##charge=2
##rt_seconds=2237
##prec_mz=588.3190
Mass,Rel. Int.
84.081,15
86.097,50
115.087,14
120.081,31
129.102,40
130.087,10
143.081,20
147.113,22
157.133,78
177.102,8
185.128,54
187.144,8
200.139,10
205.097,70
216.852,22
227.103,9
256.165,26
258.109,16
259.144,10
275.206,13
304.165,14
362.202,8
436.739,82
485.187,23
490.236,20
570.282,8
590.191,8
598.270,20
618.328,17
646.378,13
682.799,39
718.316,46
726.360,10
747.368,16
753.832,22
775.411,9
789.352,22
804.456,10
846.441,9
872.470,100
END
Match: FGVPEEEIKK (0.99)
Mods: none; Error: +0.0 ppm; Protein's organism: Mus musculus
Peak annotations:
84.081: imm. K-NH3
86.097: imm. L/I
120.081: imm. F
129.102: y1-H2O
130.087: y1-NH3
147.113: y1
177.102: a2
205.097: b2
227.103: internal-PE
275.206: y2
304.165: b3
436.739: y7²⁺
485.187: internal-PEEE
598.270: internal-PEEEI
646.378: y5
775.411: y6
872.470: y7

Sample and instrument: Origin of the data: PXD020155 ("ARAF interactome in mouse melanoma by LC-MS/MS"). The analysed material came from Mus musculus. The sample: strain: NRAS-mutated mouse melanoma cells; material: cultured melanoma cells; medium: HAM F-12 with 10% fetal bovine serum; extract: anti-ARAF immunoprecipitation, on-bead tryptic digest. The proteins had been digested by trypsin. Which instrument and fragmentation? Q Exactive HF-X and HCD.